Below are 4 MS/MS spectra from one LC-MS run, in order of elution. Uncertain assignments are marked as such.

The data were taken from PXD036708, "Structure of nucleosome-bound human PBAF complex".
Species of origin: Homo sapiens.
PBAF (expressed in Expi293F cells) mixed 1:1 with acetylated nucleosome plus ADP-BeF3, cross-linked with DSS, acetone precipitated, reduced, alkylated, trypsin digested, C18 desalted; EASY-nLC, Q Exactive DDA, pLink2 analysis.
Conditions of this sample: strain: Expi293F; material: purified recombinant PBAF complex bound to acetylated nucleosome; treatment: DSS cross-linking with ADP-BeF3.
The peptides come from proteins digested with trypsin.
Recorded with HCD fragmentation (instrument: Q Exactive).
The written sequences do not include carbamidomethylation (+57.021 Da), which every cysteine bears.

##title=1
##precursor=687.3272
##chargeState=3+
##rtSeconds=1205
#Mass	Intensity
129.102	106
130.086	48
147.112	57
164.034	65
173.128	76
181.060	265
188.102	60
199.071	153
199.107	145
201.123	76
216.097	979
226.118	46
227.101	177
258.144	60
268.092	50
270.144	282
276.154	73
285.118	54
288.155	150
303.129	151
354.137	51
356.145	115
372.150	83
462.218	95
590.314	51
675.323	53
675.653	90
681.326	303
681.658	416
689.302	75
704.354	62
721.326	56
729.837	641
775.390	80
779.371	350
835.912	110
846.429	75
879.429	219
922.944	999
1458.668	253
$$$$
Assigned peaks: 129.10 y1-H2O, 130.09 y1-NH3, 147.11 y1, 173.13 internal-SI-CO, 188.10 a2, 199.07 b2-NH3, 199.11 internal-PE-CO, 201.12 internal-SI, 216.10 b2, 227.10 internal-PE, 258.14 y2-H2O, 270.14 internal-SSI-H2O, 276.15 y2, 285.12 b3-H2O, 288.16 internal-SSI, 303.13 b3, 356.15 internal-PEE, 372.15 b4-H2O, 462.22 y4, 590.31 y5, 681.66 precursor-NH3 3+, 704.35 y6, 721.33 y13-NH3 2+, 729.84 y13 2+, 775.39 y7, 779.37 y14 2+, 835.91 y15 2+, 846.43 y8, 879.43 y16 2+, 922.94 y17 2+, 1458.67 y13
Best candidate: SQSSIVPEEEQAANKGEEK
Confidence in the match: 0.99
Lower-ranked matches: none in contention
Mass error: -5.2 ppm
Backbone bonds with an ion: 12 of 18
Species: Homo sapiens
Order not fixed by the main ion series: S1-Q2, P7-Q11, G16-E17

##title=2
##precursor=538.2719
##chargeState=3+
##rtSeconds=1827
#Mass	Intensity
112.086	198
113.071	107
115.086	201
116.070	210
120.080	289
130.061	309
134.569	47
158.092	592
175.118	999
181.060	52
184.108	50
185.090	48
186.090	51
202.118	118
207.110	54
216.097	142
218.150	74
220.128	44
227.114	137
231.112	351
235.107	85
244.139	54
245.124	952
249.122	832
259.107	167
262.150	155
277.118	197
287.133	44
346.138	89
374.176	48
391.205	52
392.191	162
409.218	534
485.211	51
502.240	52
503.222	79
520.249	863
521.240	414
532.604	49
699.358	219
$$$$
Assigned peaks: 120.08 immonium F, 216.10 b2, 218.15 y2, 287.13 b3, 532.60 precursor-NH3 3+, 699.36 y13 2+
Best candidate: SQAALNPHNTVFDAK
Confidence in the match: 0.60
Lower-ranked matches: something else (0.40)

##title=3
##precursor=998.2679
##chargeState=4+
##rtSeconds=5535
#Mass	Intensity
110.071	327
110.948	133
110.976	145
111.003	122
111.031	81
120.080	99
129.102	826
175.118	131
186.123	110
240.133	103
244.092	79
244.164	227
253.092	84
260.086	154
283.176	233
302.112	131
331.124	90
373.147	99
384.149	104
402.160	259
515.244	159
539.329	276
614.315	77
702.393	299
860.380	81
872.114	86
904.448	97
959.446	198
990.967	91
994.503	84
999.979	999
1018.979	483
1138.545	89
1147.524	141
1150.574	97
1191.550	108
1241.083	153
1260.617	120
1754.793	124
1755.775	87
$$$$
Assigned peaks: 110.07 immonium H, 129.10 y1-H2O, 240.13 b2-H2O, 244.16 y2, 872.11 b24 3+, 1150.57 y10
Best candidate: KEIIQDVTLHDLDVANARPQGGQDILSMMGQLMKPK
Confidence in the match: 0.60
Lower-ranked matches: something else (0.40)

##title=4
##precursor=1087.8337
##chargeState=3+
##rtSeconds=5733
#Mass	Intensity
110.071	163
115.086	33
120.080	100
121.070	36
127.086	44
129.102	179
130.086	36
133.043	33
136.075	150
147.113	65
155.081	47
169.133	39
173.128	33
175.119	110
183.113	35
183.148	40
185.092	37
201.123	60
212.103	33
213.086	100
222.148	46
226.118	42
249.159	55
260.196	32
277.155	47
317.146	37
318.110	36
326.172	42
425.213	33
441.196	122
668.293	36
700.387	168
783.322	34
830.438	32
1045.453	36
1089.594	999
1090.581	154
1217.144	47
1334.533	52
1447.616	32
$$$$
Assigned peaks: 133.04 immonium C(cam), 136.08 immonium Y, 175.12 y1, 318.11 b3, 425.21 y3, 668.29 y5, 783.32 y6, 1045.45 y8, 1334.53 y10, 1447.62 y11
Best candidate: GMEILGNLCKAEDNGVLICEYVDQDSYR
Confidence in the match: 0.90
Lower-ranked matches: none in contention
Mass error: +0.1 ppm
Backbone bonds with an ion: 8 of 27
Species: Homo sapiens
Order not fixed by the main ion series: G1-E3, I4-L17, C19-E20, Y21-V22, Q24-D25, S26-Y27